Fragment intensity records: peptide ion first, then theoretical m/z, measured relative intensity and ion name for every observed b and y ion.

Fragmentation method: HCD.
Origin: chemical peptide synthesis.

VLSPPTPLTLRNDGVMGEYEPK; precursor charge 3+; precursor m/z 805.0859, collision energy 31
147.113|0.14(y1) 187.108|0.04(y3^2) 213.160|0.44(b2) 244.166|0.99(y2) 300.192|0.10(b3)
373.208|0.05(y3) 536.271|0.11(y4) 722.336|0.10(y6) 853.376|0.04(y7) 909.956|0.52(y16^2)
939.493|0.04(b18^2) 960.480|0.18(y17^2) 1009.007|1.00(y18^2) 1057.533|0.46(y19^2) 1101.049|0.31(y20^2)
1157.591|0.04(y21^2)

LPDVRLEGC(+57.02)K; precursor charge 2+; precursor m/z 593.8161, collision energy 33
147.113|0.27(y1) 211.144|0.03(b2) 307.143|0.06(y2) 326.171|0.03(b3) 364.165|0.10(y3)
431.234|0.53(y7^2) 488.748|0.07(y8^2) 493.208|0.02(y4) 537.274|1.00(y9^2) 606.292|0.03(y5)
762.393|0.03(y6) 823.467|0.07(b7) 861.461|0.17(y7) 880.489|0.04(b8) 976.488|0.20(y8)
1073.541|0.27(y9)

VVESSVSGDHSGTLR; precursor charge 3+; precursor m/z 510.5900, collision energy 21
175.119|0.01(y1) 199.144|0.23(b2) 328.187|0.03(b3) 415.219|0.01(b4) 421.709|0.01(y8^2)
465.225|0.04(y9^2) 502.251|0.01(b5) 514.760|0.04(y10^2) 533.304|0.01(y5) 558.276|0.06(y11^2)
601.792|0.22(y12^2) 666.313|1.00(y13^2) 715.847|0.11(y14^2) 842.411|0.01(y8) 929.444|0.01(y9)

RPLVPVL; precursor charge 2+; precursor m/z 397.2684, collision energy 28
132.102|0.27(y1) 231.170|0.01(y2) 233.660|0.02(b4^2) 254.161|0.01(b2) 282.187|0.07(b5^2)
328.223|0.06(y3) 367.245|0.08(b3) 466.314|1.00(b4) 563.366|0.02(b5) 662.435|0.27(b6)

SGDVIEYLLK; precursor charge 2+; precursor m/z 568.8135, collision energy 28
145.061|0.17(b2) 147.113|0.07(y1) 260.088|0.80(b3) 260.197|0.09(y2) 359.156|0.26(b4)
373.281|0.06(y3) 389.739|0.02(y6^2) 439.273|0.02(y7^2) 472.240|0.05(b5) 496.787|0.01(y8^2)
536.344|0.15(y4) 601.283|0.02(b6) 665.387|0.48(y5) 764.346|0.02(b7) 778.471|1.00(y6)
877.539|0.25(y7) 990.514|0.01(b9) 992.566|0.18(y8) 1049.588|0.06(y9)

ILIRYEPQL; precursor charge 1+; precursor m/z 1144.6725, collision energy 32
227.175|0.16(b2) 260.160|0.04(y2) 340.259|0.04(b3) 357.213|0.37(y3) 496.361|0.24(b4)
659.424|0.07(b5) 788.466|0.79(b6) 805.420|0.07(y6) 918.504|0.03(y7) 1013.578|0.08(b8)
1031.588|1.00(y8)

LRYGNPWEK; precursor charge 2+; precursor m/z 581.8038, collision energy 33
147.113|0.22(y1) 270.192|0.04(b2) 276.155|0.13(y2) 302.664|0.06(b5^2) 351.190|0.13(b6^2)
444.230|0.02(b7^2) 462.235|0.03(y3) 490.277|0.03(b4) 508.751|0.03(b8^2) 525.262|0.01(y8^2)
559.287|0.12(y4) 604.320|1.00(b5) 701.373|0.07(b6) 730.352|0.02(y6) 887.452|0.32(b7)
893.415|0.05(y7) 1016.495|0.26(b8)

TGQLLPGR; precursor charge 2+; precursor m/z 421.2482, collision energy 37
159.076|0.22(b2) 175.119|0.44(y1) 232.140|0.06(y2) 287.135|0.29(b3) 329.193|1.00(y3)
400.219|0.03(b4) 442.277|0.56(y4) 555.361|0.59(y5) 683.420|0.08(y6) 740.441|0.09(y7)

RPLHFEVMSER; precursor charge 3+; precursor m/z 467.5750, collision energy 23
175.119|0.09(y1) 252.656|0.36(b4^2) 254.161|0.04(b2) 261.621|0.03(y4^2) 304.162|0.02(y2)
311.155|0.03(y5^2) 326.190|0.31(b5^2) 367.245|0.10(b3) 375.676|0.01(y6^2) 390.711|1.00(b6^2)
440.245|0.47(b7^2) 449.210|0.21(y7^2) 504.304|0.76(b4) 505.766|0.06(b8^2) 517.740|0.04(y8^2)
522.234|0.55(y4) 549.282|0.02(b9^2) 574.282|0.02(y9^2) 613.803|0.03(b10^2) 621.302|0.65(y5)
622.808|0.05(y10^2) 651.373|0.03(b5) 750.345|0.38(y6) 780.415|0.07(b6) 879.484|0.03(b7)
897.413|0.16(y7)

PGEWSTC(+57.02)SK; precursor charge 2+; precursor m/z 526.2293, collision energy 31
147.113|0.38(y1) 155.081|0.59(b2) 234.145|0.14(y2) 284.124|0.72(b3) 394.175|0.22(y3)
470.203|0.15(b4) 495.223|0.29(y4) 557.235|0.05(b5) 582.255|0.64(y5) 768.334|0.60(y6)
897.377|0.36(y7) 954.399|1.00(y8)

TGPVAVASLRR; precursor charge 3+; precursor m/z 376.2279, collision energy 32
159.076|0.10(b2) 175.119|0.19(y1) 222.656|0.01(y3^2) 256.129|0.01(b3) 266.172|0.01(y4^2)
301.690|0.06(y5^2) 331.220|0.01(y2) 351.224|0.16(y6^2) 386.743|1.00(y7^2) 436.277|0.80(y8^2)
444.304|0.01(y3) 484.804|0.31(y9^2) 513.314|0.24(y10^2) 531.336|0.05(y4) 602.373|0.12(y5)
701.442|0.04(y6) 772.479|0.08(y7) 871.547|0.02(y8)

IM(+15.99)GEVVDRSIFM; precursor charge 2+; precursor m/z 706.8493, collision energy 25
150.058|0.11(y1) 261.127|0.60(b2) 297.127|1.00(y2) 318.148|0.10(b3) 447.191|0.26(b4)
458.731|0.02(b8^2) 502.247|0.35(b9^2) 546.259|0.12(b5) 558.790|0.34(b10^2) 632.324|0.33(b11^2)
645.328|0.06(b6) 650.307|0.36(y11^2) 653.344|0.09(y5) 760.355|0.02(b7) 768.371|0.22(y6)
867.439|0.41(y7) 916.456|0.02(b8) 966.508|0.35(y8) 1003.488|0.24(b9) 1095.550|0.06(y9)
1116.572|0.68(b10) 1152.572|1.00(y10) 1263.640|0.07(b11) 1299.607|0.17(y11)